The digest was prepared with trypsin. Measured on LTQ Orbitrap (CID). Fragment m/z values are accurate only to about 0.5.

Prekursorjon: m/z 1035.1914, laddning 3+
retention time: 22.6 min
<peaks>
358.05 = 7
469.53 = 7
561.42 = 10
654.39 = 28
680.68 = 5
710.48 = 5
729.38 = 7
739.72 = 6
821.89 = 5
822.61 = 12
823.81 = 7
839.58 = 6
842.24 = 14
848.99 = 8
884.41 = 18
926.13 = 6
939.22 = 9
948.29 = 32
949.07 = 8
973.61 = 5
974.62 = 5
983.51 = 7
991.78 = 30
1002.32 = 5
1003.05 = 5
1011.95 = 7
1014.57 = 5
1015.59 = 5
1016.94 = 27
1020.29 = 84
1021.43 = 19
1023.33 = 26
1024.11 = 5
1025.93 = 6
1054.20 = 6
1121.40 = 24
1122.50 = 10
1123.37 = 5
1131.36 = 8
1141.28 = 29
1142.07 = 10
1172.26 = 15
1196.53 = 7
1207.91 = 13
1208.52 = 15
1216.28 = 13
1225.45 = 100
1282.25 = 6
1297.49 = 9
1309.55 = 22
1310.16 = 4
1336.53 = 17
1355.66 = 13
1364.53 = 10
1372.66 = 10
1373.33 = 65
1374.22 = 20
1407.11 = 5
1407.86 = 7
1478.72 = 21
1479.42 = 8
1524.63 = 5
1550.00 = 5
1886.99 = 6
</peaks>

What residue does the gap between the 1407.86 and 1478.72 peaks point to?
For a gap of 70.86, the match is alanine (A), with residue mass 71.04.

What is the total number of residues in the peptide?
The peptide has 30 residues.

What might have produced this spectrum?
EANREELPADATVQTAAQSTPTPAPAQPNK [high]

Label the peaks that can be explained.
| m/z | ion |
|---|---|
| 358.05 | y3 |
| 561.42 | y11++ |
| 654.39 | y6 |
| 729.38 | b6 |
| 739.72 | y15++ |
| 822.61 | y8 |
| 842.24 | b7 |
| 848.99 | b16++ |
| 884.41 | b17++ |
| 939.22 | b8 |
| 948.29 | b18++ |
| 991.78 | b19++ |
| 1002.32 | y10-H2O |
| 1020.29 | y10 |
| 1021.43 | y10 13C |
| 1121.40 | y11 |
| 1122.50 | y11 13C |
| 1131.36 | y23++ |
| 1141.28 | b22++ |
| 1196.53 | b11 |
| 1208.52 | y12 |
| 1225.45 | b24++ |
| 1297.49 | b12 |
| 1309.55 | b26++ |
| 1336.53 | y13 |
| 1364.53 | b27-H2O++ |
| 1373.33 | b27++ |
| 1407.86 | y14 |
| 1478.72 | y15 |
| 1479.42 | b29++ |
| 1524.63 | b14 |

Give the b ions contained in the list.
b6, b7, b8, b11, b12, b14, b16, b17, b18, b19, b22, b24, b26, b27 and b29.

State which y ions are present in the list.
y3, y6, y8, y10, y11, y12, y13, y14, y15 and y23.